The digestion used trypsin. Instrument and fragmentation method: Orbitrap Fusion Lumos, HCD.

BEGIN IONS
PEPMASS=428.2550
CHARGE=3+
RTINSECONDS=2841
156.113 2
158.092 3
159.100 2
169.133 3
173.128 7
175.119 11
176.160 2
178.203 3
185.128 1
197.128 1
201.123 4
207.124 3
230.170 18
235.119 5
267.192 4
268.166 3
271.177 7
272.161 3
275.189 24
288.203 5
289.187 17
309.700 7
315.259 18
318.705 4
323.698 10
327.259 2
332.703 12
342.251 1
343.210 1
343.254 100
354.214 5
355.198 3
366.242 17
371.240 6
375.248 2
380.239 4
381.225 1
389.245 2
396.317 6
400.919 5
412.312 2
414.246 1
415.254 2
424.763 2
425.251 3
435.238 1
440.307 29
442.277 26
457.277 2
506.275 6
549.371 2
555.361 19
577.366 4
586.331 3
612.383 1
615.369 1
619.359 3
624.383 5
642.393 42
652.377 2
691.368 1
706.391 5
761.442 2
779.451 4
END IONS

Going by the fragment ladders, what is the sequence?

Precursor m/z = 428.2550, charge = 3+, neutral mass = 1281.743 Da.

y-ion ladder, read starting at the C-terminus, from H2O plus a proton (19.018):
y1 175.119: +156.101 = R
y2 288.203: +113.084 = L/I
y3 435.238: +147.035 = M(+15.99)
y4 506.275: +71.037 = A
y5 619.359: +113.084 = L/I
y6 706.391: +87.032 = S
Subtract the last y ion from the whole peptide (MH+): 576.36 = an open gap

Reading the b ions from the N-terminus, with a proton (1.007) as the start:
b1 343.254: +342.247 = L/I with the terminal +229.16
b2 440.307: +97.053 = P
b3 577.366: +137.059 = H

The peptide comes out as [TMT6plex]-LPHSLAM[Oxidation]IR, calculated mass 1281.743 Da. The mass differences alone cannot distinguish L from I.

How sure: 0.99
Fragment ions: 158.092 = y1-NH3, 173.128 = int. SL-CO, 175.119 = y1, 185.128 = int. LA, 201.123 = int. SL, 207.124 = int. PH-CO, 230.170 = whole tag, 235.119 = int. PH, 271.177 = y2-NH3, 272.161 = int. SLA, 288.203 = y2, 289.187 = b3^2, 315.259 = a1, 323.698 = b4-H2O^2, 332.703 = b4^2, 343.254 = b1, 371.240 = y3-CH4SO, 380.239 = b5-H2O^2, 389.245 = b5^2, 412.312 = a2, 424.763 = b6^2, 435.238 = y3, 440.307 = b2, 442.277 = y4-CH4SO, 506.275 = y4, 549.371 = a3, 555.361 = y5-CH4SO, 577.366 = b3, 619.359 = y5, 642.393 = y6-CH4SO, 706.391 = y6, 779.451 = y7-CH4SO